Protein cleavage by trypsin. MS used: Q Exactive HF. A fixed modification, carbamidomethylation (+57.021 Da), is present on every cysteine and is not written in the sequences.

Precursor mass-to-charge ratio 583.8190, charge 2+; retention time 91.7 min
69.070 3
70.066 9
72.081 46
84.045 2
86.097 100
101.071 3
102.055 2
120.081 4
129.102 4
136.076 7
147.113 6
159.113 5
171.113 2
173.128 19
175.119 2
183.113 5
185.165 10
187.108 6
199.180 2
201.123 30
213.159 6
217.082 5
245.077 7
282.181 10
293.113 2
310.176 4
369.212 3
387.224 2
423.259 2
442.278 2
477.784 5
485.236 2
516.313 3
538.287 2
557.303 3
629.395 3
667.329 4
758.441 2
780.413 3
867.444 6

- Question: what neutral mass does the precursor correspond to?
  Using (m/z − 1.00728) × 2, the mass is 1165.623 Da.

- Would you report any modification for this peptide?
  No modifications to list.

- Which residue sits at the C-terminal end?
  Lysine, symbol K.

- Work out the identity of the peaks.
  imm. V at 72.081, imm. E-18 at 84.045, imm. L/I at 86.097, imm. E at 102.055, y_1-18 at 129.102, imm. Y at 136.076, y_1 at 147.113, int(SV-28) at 159.113, a_2 at 173.128, b_2-18 at 183.113, int(SV) at 187.108, b_2 at 201.123, int(ED-28) at 217.082, int(ED) at 245.077, b_3-18 at 282.181, y_2 at 310.176, b_4-18 at 369.212, b_4 at 387.224, y_3 at 423.259, y_4 at 538.287, y_5 at 667.329, y_6 at 780.413, y_7 at 867.444

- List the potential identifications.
  ISVSLEDLYK (confidence 0.99)

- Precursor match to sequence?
  The calculated m/z equals 583.8188; accordingly, the error equals +0.3 ppm.